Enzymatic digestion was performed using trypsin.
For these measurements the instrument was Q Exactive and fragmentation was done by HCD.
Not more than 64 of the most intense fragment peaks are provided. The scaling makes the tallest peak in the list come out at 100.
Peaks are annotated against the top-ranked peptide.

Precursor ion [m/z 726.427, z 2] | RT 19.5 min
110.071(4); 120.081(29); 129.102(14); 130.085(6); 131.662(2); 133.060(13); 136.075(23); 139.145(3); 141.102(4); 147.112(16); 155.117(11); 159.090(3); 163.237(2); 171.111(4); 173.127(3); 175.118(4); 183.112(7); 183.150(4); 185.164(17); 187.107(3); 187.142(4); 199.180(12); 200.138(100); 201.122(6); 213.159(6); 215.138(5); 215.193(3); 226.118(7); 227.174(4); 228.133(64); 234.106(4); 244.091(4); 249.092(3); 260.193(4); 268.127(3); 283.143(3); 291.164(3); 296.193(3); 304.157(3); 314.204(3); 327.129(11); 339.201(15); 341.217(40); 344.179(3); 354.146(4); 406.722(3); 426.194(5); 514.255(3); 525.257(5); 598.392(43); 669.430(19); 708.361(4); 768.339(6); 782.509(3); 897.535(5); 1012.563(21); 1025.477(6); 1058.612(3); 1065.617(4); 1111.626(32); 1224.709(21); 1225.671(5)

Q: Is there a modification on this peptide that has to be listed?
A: Yes. On the peptide: formylation on S5.

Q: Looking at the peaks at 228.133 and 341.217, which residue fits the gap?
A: It works out to 113.084, which fits leucine or isoleucine (L/I) (residue mass 113.084).

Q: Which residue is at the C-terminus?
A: K (lysine).

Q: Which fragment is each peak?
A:
147.11 → y1
260.19 → y2
598.39 → y5
669.43 → y6
782.51 → y7
897.54 → y8
1012.56 → y9
1111.63 → y10
1224.71 → y11
228.13 → b2
341.22 → b3
129.10 → y1-H2O
130.09 → y1-NH3
200.14 → a2
185.16 → int(LV-CO)
199.18 → int(IL-CO)
213.16 → int(LV)
226.12 → int(PQ)
227.17 → int(IL)
339.20 → int(PQL)

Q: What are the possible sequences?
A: {"NILVS[Formyl]DIAPQLLK": 0.90}

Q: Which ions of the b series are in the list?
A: b2 and b3.